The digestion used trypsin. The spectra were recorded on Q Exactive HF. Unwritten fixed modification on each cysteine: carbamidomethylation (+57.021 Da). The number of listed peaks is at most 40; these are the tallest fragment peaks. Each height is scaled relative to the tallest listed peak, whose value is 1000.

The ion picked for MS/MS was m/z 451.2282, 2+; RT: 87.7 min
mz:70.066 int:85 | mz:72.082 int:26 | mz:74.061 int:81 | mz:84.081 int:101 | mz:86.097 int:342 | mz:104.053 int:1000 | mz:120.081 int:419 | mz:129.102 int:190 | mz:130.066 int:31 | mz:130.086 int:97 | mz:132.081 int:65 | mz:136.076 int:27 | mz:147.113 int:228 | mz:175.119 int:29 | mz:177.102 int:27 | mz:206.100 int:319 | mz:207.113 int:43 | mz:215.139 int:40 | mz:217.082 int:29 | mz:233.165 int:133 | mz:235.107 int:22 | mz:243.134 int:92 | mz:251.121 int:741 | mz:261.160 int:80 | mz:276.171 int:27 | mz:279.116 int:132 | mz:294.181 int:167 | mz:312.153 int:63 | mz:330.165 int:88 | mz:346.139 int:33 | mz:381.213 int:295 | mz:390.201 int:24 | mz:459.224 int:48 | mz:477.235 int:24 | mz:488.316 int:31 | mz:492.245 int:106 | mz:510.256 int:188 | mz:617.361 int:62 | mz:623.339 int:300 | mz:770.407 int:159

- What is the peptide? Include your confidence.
  MFIESFK
Probability correct: 99%

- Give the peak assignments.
  147.113 (y1 +K); 294.181 (y2 +F); 381.213 (y3 +S); 510.256 (y4 +E); 623.339 (y5 +I); 770.407 (y6 +F); 279.116 (b2 +MF); 129.102 (y1-H2O); 130.086 (y1-NH3); 276.171 (y2-H2O); 492.245 (y4-H2O); 251.121 (a2); 207.113 (int(SF-CO)); 215.139 (int(IE-CO)); 217.082 (int(ES)); 233.165 (int(FI-CO)); 235.107 (int(SF)); 243.134 (int(IE)); 261.160 (int(FI)); 312.153 (int(IES-H2O)); 330.165 (int(IES)); 390.201 (int(FIE)); 477.235 (int(FIES)); 84.081 (K-NH3 immonium); 86.097 (L/I immonium); 104.053 (M immonium); 120.081 (F immonium)

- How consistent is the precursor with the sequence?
  From the calculated m/z, 451.2280, an error of +0.4 ppm follows.

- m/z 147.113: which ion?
  The ion y1 accounts for m/z 147.113: the last residue (K), charge 1+.

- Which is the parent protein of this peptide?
  inositol-3-phosphate synthase (MIPS4, I1KT48), residues 1 to 7; it is shared, with other genes numbering 2.